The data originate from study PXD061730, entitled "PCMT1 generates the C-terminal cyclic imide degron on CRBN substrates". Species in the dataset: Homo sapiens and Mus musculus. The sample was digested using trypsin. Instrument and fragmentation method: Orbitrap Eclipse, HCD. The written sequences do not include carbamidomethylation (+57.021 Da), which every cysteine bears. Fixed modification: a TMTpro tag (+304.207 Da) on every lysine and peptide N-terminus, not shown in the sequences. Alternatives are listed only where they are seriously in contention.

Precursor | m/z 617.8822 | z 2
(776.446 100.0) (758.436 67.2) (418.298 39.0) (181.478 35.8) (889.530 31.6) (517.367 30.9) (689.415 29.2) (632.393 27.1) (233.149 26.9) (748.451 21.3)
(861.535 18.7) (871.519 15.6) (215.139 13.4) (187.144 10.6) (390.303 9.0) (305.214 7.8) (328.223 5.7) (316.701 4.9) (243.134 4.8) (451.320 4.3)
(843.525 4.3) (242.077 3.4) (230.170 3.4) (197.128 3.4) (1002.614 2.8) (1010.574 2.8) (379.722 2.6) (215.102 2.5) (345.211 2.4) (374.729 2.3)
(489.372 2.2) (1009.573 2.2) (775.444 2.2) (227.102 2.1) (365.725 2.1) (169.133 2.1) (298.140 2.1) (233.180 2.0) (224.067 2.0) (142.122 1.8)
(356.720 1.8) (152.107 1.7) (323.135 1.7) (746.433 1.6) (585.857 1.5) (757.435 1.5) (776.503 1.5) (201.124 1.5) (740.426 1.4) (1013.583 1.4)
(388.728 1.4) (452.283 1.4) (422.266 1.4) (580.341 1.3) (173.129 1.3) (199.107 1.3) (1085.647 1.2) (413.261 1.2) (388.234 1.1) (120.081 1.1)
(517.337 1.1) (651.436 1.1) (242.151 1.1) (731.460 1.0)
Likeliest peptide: LVDGSLLTL
Confidence: confident
Modifications: only the fixed ones | Chemical formula: C50[13C]7H100N10[15N]2O17 | Calculated monoisotopic mass: 1233.7505 Da | Explained intensity: 78% | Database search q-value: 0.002 | Neutral mass: 1233.750 Da | Order not fixed by the main ion series: T8-L9
Peak annotations: 173.129 [int SL-28]; 201.124 [int SL]; 215.102 [int VD]; 215.139 [y_2-18]; 233.149 [y_2]; 305.214 [cleaved tag]; 328.223 [y_3-18]; 390.303 [a_1]; 418.298 [b_1]; 489.372 [a_2]; 517.367 [b_2]; 632.393 [b_3]; 689.415 [b_4]; 748.451 [a_5]; 758.436 [b_5-18]; 776.446 [b_5]; 861.535 [a_6]; 871.519 [b_6-18]; 889.530 [b_6]; 1002.614 [b_7]; 1085.647 [b_8-18]